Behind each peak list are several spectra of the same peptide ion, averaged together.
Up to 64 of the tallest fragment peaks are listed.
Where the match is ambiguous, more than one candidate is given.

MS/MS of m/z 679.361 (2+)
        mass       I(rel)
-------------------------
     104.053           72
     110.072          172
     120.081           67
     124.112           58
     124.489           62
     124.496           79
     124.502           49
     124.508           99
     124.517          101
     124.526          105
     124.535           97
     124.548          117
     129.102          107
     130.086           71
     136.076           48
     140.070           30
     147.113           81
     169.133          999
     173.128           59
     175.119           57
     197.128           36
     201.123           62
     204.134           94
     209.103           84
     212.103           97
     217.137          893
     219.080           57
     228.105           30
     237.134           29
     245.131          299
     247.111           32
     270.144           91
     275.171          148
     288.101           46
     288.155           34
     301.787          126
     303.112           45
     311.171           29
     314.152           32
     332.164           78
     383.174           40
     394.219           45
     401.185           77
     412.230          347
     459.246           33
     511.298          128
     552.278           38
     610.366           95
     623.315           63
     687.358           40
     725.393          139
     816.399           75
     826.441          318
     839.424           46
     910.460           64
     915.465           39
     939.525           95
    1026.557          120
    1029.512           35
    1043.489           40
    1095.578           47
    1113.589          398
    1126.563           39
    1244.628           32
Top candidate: LMSSLTDVVHAGK
Confidence: confident, 99%
Calculated monoisotopic mass: 1356.7071 Da; Cleavages seen: 12 of 12
Peaks accounted for:
imm(M)	104.05
imm(H)	110.07
y1-H2O	129.10
y1-NH3	130.09
y1	147.11
int. SL-CO	173.13
int. SL	201.12
y2	204.13
int. HA	209.10
a2	217.14
int. MS	219.08
int. VH	237.13
b2	245.13
int. SSL-H2O	270.14
y3	275.17
int. SSL	288.16
b3-H2O	314.15
b3	332.16
y4-H2O	394.22
b4-H2O	401.19
y4	412.23
y5	511.30
y6	610.37
y7	725.39
y8	826.44
y9	939.53
y10	1026.56
y11-H2O	1095.58
y11	1113.59
y12	1244.63

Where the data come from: Species of origin: Escherichia coli. The peptide ions were fragmented by HCD.